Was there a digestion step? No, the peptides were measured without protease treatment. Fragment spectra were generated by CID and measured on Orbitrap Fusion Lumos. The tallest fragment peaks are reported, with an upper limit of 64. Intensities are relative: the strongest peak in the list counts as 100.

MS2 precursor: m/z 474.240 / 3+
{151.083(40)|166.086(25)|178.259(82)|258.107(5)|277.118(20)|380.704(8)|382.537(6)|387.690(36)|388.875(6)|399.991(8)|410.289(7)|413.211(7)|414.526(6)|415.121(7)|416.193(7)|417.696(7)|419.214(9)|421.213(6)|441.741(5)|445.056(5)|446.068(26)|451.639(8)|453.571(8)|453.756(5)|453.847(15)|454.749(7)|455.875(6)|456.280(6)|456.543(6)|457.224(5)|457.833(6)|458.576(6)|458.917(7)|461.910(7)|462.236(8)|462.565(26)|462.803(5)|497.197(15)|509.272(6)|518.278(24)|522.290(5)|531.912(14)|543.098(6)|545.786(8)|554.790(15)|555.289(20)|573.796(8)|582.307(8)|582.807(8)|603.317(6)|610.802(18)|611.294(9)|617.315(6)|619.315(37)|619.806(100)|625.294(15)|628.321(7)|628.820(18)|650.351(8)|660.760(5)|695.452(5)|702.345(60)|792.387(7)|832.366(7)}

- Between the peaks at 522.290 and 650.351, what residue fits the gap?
  The separation is 128.061, consistent with glutamine (Q) at residue mass 128.059.

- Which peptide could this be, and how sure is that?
  QEQEKQQKVEF
Match confidence: high, 99%
Next best: nothing close

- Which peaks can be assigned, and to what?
  * 166.086 = y1
* 258.107 = b2
* 277.118 = y2-18
* 380.704 = y6-18(2+)
* 453.756 = y7(2+)
* 497.197 = b4-18
* 509.272 = y8-18(2+)
* 518.278 = y8(2+)
* 522.290 = y4
* 554.790 = b9-18(2+)
* 555.289 = b9-17(2+)
* 573.796 = y9-17(2+)
* 582.307 = y9(2+)
* 582.807 = y9(2+) 13C
* 619.315 = b10-18(2+)
* 619.806 = b10-17(2+)
* 625.294 = b5-18
* 628.321 = b10(2+)
* 650.351 = y5

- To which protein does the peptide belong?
  Sperm-associated antigen 7 (SPAG7, O75391), residues 38 to 48.